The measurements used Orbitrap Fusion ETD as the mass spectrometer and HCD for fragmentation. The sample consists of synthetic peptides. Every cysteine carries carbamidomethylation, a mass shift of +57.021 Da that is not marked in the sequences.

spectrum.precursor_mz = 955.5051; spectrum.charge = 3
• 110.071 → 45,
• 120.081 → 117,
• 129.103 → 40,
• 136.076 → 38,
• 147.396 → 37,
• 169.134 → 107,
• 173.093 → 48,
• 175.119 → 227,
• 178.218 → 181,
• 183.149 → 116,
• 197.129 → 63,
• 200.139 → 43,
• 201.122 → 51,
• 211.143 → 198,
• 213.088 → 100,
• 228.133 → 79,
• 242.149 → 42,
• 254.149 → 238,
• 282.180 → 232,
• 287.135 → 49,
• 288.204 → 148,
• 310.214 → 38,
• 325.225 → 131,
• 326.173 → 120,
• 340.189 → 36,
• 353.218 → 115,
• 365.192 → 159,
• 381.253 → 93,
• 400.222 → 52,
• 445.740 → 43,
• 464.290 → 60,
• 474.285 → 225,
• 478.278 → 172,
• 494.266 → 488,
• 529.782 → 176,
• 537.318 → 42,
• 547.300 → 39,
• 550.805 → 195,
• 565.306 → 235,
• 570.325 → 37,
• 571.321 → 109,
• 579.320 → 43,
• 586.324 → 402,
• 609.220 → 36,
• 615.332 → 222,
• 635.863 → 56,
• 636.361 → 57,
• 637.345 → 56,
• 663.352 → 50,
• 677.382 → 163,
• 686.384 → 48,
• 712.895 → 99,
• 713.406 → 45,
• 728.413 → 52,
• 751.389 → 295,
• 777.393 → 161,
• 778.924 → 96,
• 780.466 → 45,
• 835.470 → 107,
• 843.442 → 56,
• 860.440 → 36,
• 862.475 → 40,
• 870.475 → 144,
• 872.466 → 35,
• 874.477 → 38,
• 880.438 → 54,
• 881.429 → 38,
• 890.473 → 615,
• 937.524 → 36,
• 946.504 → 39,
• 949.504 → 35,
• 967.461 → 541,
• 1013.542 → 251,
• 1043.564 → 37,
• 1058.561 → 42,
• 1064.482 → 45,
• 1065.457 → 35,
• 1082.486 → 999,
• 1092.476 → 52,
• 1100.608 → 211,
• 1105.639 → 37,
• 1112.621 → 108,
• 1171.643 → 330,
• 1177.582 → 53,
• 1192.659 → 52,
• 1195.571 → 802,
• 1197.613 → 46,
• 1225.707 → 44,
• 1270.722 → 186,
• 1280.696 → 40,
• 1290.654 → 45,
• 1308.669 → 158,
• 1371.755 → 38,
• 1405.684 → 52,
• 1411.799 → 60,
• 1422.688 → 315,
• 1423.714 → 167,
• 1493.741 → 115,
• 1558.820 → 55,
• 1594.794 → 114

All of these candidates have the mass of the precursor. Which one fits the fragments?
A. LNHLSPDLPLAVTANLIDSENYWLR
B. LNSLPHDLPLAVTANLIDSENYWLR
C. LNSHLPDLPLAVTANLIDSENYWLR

Answer A: LNHLSPDLPLAVTANLIDSENYWLR.

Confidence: 99%
Labelled peaks:
  110.071 immonium H
  136.076 immonium Y
  173.093 int(TA)
  175.119 y1
  183.149 int(LP-CO)
  200.139 a2
  201.122 int(LS)
  211.143 int(LP)
  213.088 int(PD)
  228.133 b2
  282.180 int(PLA)
  287.135 int(TAN)
  288.204 y2
  326.173 int(PDL)
  365.192 b3
  381.253 int(PLAV)
  400.222 int(TANL)
  445.740 b8++
  474.285 y3
  478.278 b4
  494.266 b9++
  537.318 a5
  547.300 b5-H2O
  550.805 b10++
  565.306 b5
  586.324 b11++
  635.863 b12++
  636.361 b12++ 13C
  637.345 y4
  677.382 b13-H2O++
  686.384 b13++
  712.895 b14-H2O++
  713.406 b14-H2O++ 13C
  751.389 y5
  777.393 b7
  778.924 b15++
  835.470 b16++
  862.475 a8
  872.466 b8-H2O
  880.438 y6
  881.429 y6 13C
  890.473 b8
  949.504 b18++
  967.461 y7
  1064.482 y8-H2O
  1065.457 y8-NH3
  1082.486 y8
  1100.608 b10
  1171.643 b11
  1177.582 y9-H2O
  1195.571 y9
  1270.722 b12
  1290.654 y10-H2O
  1308.669 y10
  1371.755 b13
  1405.684 y11-NH3
  1422.688 y11
  1423.714 y11 13C
  1493.741 y12
  1594.794 y13